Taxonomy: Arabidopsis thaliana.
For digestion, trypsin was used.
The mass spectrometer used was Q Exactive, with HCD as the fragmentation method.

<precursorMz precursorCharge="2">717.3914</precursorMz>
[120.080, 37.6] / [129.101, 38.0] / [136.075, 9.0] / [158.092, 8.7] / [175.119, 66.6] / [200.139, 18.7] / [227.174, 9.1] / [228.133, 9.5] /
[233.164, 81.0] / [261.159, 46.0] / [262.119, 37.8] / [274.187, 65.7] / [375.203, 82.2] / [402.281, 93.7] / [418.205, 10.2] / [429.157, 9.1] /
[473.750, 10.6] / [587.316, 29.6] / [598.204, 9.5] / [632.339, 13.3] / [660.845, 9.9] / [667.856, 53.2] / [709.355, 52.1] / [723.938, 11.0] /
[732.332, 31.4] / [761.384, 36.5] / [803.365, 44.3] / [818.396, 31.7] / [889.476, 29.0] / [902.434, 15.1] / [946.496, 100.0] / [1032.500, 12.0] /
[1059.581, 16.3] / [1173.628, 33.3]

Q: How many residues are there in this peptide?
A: It has 12 residues.

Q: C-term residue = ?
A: Lysine, K.

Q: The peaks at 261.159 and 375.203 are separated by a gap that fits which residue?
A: Gap 114.044: asparagine (N), residue mass 114.043.

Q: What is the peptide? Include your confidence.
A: LFNLGKEDDVRK (confidence 99%)

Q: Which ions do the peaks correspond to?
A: immonium F (120.08); y1-H2O (129.10); internal NL-CO (200.14); internal NL (228.13); a2 (233.16); b2 (261.16); internal FN (262.12); b3 (375.20); y3 (402.28); y8++ (473.75); y10++ (587.32); y5 (632.34); y11++ (660.85); y6 (761.38); y7 (889.48); y8 (946.50); b9 (1032.50); y9 (1059.58); y10 (1173.63)

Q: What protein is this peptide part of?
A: Small ribosomal subunit protein eS6y (RPS6B, P51430), residues 146 to 157.